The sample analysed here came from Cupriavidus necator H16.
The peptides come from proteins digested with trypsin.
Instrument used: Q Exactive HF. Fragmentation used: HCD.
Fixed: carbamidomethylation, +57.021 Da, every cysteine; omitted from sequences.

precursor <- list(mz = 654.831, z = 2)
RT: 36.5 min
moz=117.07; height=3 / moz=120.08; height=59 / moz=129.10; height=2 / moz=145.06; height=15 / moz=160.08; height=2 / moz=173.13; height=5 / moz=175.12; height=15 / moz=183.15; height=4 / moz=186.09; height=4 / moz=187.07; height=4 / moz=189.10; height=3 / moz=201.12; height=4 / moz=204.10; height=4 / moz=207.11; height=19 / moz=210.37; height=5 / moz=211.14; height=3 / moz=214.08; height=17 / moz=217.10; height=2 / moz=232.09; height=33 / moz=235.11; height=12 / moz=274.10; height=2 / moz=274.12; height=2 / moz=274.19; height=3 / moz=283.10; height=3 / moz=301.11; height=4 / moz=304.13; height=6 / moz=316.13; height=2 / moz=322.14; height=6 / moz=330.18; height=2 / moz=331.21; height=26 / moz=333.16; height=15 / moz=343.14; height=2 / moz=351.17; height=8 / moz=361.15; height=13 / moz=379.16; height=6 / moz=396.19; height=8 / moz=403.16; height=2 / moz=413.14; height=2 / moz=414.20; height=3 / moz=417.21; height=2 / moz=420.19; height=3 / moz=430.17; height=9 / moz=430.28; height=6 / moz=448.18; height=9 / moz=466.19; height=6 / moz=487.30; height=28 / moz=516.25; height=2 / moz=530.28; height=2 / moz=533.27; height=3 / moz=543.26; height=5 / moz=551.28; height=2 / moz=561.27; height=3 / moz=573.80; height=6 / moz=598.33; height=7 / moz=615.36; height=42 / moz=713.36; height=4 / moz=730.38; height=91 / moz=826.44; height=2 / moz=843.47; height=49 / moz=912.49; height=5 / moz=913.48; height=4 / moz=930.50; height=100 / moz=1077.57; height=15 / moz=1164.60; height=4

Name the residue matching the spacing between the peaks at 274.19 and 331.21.
Between the peaks lies a gap of 57.02, matching glycine (G), for which the residue mass is 57.02.

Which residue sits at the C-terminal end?
R (arginine).

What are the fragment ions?
175.12  y1 +R
274.19  y2 +V
331.21  y3 +G
430.28  y4 +V
487.30  y5 +G
615.36  y6 +Q
730.38  y7 +D
843.47  y8 +I
930.50  y9 +S
1077.57  y10 +F
1164.60  y11 +S
145.06  b2 +SG
232.09  b3 +S
379.16  b4 +F
466.19  b5 +S
598.33  y6-NH3
713.36  y7-NH3
826.44  y8-NH3
912.49  y9-H2O
913.48  y9-NH3
530.28  y10-H2O^2+
573.80  y11-H2O^2+
214.08  b3-H2O
361.15  b4-H2O
448.18  b5-H2O
561.27  b6-H2O
117.07  a2
204.10  a3
351.17  a4
173.13  internal-SI-CO
186.09  internal-QG
201.12  internal-SI
207.11  internal-SF-CO
217.10  internal-SF-H2O
235.11  internal-SF
301.11  internal-DQG
304.13  internal-SFS-H2O
322.14  internal-SFS
414.20  internal-IDQG
120.08  Imm-F

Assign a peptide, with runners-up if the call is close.
SGSFSIDQGVGVR
Reliability: very high

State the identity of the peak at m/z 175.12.
That's y1 at m/z 175.12, in other words the last residue (R), charge 1+.